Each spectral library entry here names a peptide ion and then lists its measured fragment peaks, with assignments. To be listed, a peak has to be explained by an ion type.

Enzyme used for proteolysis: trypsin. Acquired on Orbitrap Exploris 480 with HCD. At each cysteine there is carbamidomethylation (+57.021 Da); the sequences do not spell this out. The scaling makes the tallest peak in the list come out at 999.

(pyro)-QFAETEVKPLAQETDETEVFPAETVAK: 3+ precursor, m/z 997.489
120.08 152 imm F
129.10 225 y1-H2O
147.11 144 y1
201.09 257 internal AE
201.12 94 y2-NH3
203.10 85 internal ET-CO
213.09 235 internal ET-H2O
217.08 111 internal TD
218.15 228 y2
231.10 311 internal ET
245.07 115 internal DE
298.14 205 internal PAE
302.15 135 a3
317.22 81 y3
328.11 154 internal ETD-H2O
330.14 243 b3
346.12 148 internal ETD
399.19 119 internal PAET
418.26 202 y4
459.19 235 b4
498.25 102 internal PAETV
542.22 258 b5-H2O
560.23 231 b5
569.29 84 internal PAETVA
671.26 450 b6-H2O
689.27 235 b6
715.39 975 y7
788.34 182 b7
862.46 999 y8
961.53 500 y9
1090.57 299 y10
1126.58 138 b10
1191.62 252 y11
1197.61 122 b11
1325.67 255 b12
1435.68 87 y13
1436.69 92 b13-H2O
1454.71 97 b13
Chance of being right: 0.99

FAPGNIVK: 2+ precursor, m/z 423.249
120.08 999 imm F
129.10 513 y1-H2O
130.09 147 y1-NH3
147.11 272 y1
191.12 389 a2
219.11 93 b2
226.12 48 internal APG
228.17 34 y2-H2O
246.18 105 y2
269.12 182 internal PGN
285.16 43 internal GNI
314.19 306 y6²⁺
382.21 209 internal PGNI
473.30 35 y4
481.27 57 internal PGNIV
530.33 121 y5
627.38 280 y6
Chance of being right: 0.99

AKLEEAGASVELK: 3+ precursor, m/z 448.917
129.10 999 y1-H2O
130.09 273 y1-NH3
147.11 530 y1
200.14 128 b2
260.20 263 y2
316.15 102 internal SVE
371.23 167 y3-H2O
372.17 56 internal LEE
389.24 146 y3
488.31 129 y4
553.30 62 b5-H2O
571.31 140 b5
575.34 373 y5
646.37 86 y6
682.34 69 b7-NH3
699.36 73 b7
703.39 189 y7
Chance of being right: 0.99

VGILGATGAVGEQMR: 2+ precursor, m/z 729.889
129.10 295 a2
143.12 103 internal GI-CO
157.10 76 b2
171.11 165 internal GI
175.12 216 y1
228.13 84 internal GAV
242.15 66 internal LGA
270.18 499 b3
284.19 59 internal GIL
434.21 64 y3
620.28 211 y5
719.35 184 y6
790.38 139 y7
847.40 480 y8
948.45 504 y9
1019.48 271 y10
1058.49 70 y11-H2O
1076.51 999 y11
1189.59 289 y12
Chance of being right: 0.99